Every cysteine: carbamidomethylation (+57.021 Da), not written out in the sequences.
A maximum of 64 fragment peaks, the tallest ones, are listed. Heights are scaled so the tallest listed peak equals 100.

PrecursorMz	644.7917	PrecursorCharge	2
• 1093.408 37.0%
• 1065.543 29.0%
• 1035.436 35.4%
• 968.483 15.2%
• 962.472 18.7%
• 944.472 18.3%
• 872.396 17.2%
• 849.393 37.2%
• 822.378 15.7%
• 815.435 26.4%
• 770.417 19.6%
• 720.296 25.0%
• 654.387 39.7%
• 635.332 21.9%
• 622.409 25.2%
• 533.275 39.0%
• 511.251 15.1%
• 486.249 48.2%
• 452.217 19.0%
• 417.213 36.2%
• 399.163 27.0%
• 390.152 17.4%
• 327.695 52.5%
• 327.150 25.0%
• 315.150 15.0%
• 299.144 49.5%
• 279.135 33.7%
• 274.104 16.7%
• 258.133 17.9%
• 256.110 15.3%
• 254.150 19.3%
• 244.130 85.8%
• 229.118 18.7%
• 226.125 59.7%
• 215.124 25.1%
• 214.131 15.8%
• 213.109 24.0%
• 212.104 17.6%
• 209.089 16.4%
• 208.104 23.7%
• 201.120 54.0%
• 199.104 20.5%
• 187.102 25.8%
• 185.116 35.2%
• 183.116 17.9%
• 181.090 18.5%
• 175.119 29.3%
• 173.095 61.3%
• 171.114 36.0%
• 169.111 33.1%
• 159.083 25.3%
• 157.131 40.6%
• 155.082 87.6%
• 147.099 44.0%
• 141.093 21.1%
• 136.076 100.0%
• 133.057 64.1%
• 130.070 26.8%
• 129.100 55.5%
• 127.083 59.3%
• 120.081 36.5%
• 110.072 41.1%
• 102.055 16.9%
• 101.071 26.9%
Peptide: GPVTDVAYSHDGA, uncertain, 60%; or anything else, uncertain, 40%
Assignments: immonium Y 136.076, b2 155.082, immonium H 110.072, y10 1035.436, y4 399.163, y7 720.296, b3 254.150, b5-H2O 452.217

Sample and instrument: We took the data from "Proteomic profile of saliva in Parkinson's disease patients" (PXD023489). The biological source of the sample is Homo sapiens. Sample details: material: saliva. The proteins had been digested by trypsin. Instrument | Q Exactive.